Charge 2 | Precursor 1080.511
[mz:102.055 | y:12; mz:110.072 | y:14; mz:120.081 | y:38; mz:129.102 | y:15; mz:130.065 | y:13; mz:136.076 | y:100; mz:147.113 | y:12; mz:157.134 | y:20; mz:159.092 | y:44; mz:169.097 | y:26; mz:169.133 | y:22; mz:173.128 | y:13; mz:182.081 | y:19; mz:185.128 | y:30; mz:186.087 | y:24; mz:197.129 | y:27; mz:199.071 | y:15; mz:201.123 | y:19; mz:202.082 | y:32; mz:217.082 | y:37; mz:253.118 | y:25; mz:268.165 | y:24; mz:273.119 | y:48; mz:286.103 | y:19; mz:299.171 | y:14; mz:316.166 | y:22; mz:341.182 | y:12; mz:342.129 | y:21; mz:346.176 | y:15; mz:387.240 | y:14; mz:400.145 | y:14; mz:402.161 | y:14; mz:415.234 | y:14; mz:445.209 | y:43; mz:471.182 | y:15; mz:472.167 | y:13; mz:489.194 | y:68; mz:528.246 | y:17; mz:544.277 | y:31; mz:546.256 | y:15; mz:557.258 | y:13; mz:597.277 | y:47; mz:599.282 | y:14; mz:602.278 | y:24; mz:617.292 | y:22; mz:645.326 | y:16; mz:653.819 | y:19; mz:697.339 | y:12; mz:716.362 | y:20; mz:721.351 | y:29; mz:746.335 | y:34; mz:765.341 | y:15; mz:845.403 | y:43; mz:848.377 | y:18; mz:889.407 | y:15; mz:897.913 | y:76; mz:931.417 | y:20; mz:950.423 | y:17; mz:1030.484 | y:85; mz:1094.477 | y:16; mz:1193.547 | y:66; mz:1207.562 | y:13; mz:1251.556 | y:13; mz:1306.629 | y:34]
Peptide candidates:
  VPAFETAEGQYLSESNAIAY	99%
Chemical formula: C97H142N22O34; Calculated monoisotopic mass: 2159.0059 Da; Matched intensity: 46%; Backbone bonds with an ion: 12 of 19; Source protein: Elongation factor 1-gamma (eEF1gamma, Q9NJH0); Protein's organism: Drosophila melanogaster; Neutral mass: 2159.007 Da; Stretches of unproven order: V1-P2, G9-Q10, S13-I18
Fragment assignments:
imm(E): 102.055
imm(F): 120.081
imm(Y): 136.076
a2: 169.133
y1: 182.081
b2: 197.129
y2: 253.118
b3: 268.165
int. SNA: 273.119
int. NAI: 299.171
int. PAF: 316.166
a4: 387.240
int. ESNA: 402.161
b4: 415.234
int. PAFE: 445.209
b5: 544.277
int. PAFET: 546.256
int. PAFETA: 617.292
b6: 645.326
b7: 716.362
b8: 845.403
b10: 1030.484
b11: 1193.547
b12: 1306.629

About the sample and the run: Sample source (organism): Drosophila melanogaster. The sample was digested using trypsin. Precursors were fragmented using HCD; instrument: Q Exactive.